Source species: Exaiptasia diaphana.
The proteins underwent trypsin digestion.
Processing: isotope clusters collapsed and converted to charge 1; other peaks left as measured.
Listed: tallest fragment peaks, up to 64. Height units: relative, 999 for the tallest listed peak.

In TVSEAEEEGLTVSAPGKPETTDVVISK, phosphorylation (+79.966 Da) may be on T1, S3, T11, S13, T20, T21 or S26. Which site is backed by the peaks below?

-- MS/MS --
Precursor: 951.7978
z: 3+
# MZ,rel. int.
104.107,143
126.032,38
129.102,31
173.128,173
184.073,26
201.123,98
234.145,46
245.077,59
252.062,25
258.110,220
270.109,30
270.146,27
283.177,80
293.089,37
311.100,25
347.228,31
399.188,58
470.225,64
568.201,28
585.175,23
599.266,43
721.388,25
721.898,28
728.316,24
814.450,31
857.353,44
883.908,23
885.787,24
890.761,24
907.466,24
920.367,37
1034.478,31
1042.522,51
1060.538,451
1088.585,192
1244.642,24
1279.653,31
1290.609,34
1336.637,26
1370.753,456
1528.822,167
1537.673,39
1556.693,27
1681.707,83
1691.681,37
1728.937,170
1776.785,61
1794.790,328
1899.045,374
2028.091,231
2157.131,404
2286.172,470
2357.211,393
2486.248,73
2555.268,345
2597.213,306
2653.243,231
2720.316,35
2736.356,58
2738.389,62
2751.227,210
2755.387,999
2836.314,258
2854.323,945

S3 bears the modification, and the peptide is TVS(ph)EAEEEGLTVSAPGKPETTDVVISK. The observation of b2 at 201.123 and y25 at 2653.243 is consistent with S3 and inconsistent with T1. Localization to S3 is in line with y21 at 2157.131, y22 at 2286.172 and y23 at 2357.211; localization to T11 is not. The observation of y21 at 2157.131, y22 at 2286.172 and y23 at 2357.211 is consistent with S3 and inconsistent with S13.

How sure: 98%
Annotated peaks: y2 +SK 234.145; y3 +I 347.228; y10 1088.585; y13 +PGK 1370.753; y15 +SA 1528.822; y16++ +V 814.450; y17 +T 1728.937; y19 +GL 1899.045; y20 +E 2028.091; y21 +E 2157.131; y22 +E 2286.172; y23 +A 2357.211; y24 +E 2486.248; y25 +S(ph) 2653.243; b2 +TV 201.123; b5 +S(ph)EA 568.201; y1-H2O 129.102; y25-H3PO4 2555.268; b3-H3PO4 270.146; b4-H3PO4 399.188; b5-H3PO4 470.225; b6-H3PO4 599.266; b7-H3PO4 728.316; b8-H3PO4 857.353; a2 173.128; int PGK 283.177